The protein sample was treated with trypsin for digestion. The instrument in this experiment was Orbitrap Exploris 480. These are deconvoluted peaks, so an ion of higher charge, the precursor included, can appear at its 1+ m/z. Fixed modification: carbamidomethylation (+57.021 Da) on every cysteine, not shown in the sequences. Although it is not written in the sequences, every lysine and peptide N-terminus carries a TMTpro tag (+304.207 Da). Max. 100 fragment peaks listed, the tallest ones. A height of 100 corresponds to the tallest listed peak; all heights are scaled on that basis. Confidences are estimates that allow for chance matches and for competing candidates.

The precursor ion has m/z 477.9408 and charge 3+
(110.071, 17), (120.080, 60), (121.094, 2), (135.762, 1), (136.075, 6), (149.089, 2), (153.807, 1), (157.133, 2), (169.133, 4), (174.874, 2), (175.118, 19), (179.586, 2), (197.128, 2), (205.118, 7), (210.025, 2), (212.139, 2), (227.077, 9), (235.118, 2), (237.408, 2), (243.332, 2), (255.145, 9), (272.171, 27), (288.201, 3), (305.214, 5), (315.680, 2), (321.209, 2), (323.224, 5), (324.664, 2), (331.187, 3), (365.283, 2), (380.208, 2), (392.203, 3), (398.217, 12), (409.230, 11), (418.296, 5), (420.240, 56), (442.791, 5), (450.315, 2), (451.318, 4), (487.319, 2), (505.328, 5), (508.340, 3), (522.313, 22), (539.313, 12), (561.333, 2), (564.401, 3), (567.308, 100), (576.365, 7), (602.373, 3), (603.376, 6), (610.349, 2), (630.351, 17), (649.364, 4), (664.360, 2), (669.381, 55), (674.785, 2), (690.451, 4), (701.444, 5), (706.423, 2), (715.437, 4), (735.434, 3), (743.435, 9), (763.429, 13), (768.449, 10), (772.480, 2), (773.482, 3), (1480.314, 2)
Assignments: [(175.118, "y1 +R"), (272.171, "y2 +P"), (409.230, "y3 +H"), (205.118, "y3²⁺"), (522.313, "y4 +L"), (669.381, "y5 +F"), (768.449, "y6 +V"), (420.240, "b1 +D"), (567.308, "b2 +F"), (664.360, "b3 +P"), (763.429, "b4 +V"), (255.145, "y2-NH3"), (392.203, "y3-NH3"), (539.313, "a2"), (735.434, "a4"), (169.133, "int. PV-CO"), (197.128, "int. PV"), (235.118, "int. HP"), (398.217, "int. FLH"), (110.071, "immonium H"), (120.080, "immonium F"), (305.214, "tag ion")]
Candidate peptides:
- DFPVFLHPR 99%
Calculated mass: 1430.7995 Da; Mass error: +0.7 ppm; Intensity explained: 75%; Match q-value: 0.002; Precursor neutral mass: 1430.801 Da